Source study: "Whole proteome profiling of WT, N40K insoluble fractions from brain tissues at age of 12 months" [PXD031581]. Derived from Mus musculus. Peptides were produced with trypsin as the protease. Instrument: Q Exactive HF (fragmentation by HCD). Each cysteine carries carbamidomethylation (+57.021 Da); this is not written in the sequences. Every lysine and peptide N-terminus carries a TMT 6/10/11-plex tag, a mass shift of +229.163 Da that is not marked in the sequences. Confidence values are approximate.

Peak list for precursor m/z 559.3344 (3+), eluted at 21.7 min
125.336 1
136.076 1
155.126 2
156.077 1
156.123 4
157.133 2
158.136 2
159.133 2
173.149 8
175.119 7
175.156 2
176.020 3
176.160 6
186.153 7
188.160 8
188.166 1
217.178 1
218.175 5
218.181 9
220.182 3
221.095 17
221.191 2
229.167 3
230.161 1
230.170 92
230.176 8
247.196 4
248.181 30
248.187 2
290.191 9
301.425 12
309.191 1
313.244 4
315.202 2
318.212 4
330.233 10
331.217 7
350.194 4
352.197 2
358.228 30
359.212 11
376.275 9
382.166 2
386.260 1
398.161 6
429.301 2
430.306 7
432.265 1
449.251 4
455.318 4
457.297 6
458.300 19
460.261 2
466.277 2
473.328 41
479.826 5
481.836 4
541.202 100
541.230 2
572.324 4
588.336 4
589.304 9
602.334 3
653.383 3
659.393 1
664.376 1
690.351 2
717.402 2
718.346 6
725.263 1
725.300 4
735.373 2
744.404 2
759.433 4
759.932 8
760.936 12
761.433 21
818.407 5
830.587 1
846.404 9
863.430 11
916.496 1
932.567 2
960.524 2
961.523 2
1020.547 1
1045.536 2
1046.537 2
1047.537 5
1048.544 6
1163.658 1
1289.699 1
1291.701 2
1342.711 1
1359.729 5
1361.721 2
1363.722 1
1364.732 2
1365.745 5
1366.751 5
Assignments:
whole tag	230.17
a1	331.22
b1	359.21
y1	376.28
a2	432.27
y2-H2O	455.32
b2	460.26
y2	473.33
y4++	479.83
b3	589.30
b6++	602.33
y7++	659.39
a4	690.35
b4	718.35
a5	818.41
y3	830.59
b5	846.40
Match: ETEEQKPK - strong, 90%
Elemental formula: C65[13C]12H129N14[15N]3O23
Error: +3.1 ppm
Intensity explained: 29%
Source protein: Coiled-coil domain-containing protein 39 (Ccdc39, Q9D5Y1)
Location: 788-795